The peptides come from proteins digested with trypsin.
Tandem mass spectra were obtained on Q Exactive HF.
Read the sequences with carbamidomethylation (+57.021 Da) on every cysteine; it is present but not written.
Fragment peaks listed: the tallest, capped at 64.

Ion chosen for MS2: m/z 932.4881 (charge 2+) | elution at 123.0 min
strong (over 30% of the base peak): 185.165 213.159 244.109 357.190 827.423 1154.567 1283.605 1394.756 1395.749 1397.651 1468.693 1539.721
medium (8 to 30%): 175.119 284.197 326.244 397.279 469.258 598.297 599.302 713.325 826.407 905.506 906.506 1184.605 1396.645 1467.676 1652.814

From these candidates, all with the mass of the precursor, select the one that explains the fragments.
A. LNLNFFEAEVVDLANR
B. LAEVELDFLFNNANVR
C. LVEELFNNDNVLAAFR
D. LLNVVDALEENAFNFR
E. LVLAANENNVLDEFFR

E, which is LVLAANENNVLDEFFR. The number of matched b and y ions is 1 for A, 1 for B, 3 for C, 1 for D and 10 for E.

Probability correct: 99%
Fragment matches:
- 213.159: b2
- 185.165: a2
- 326.244: b3
- 826.407: y6
- 1396.645: y11
- 469.258: y3
- 397.279: b4
- 284.197: int VLA
- 598.297: y4
- 713.325: y5
- 1467.676: y12
- 175.119: y1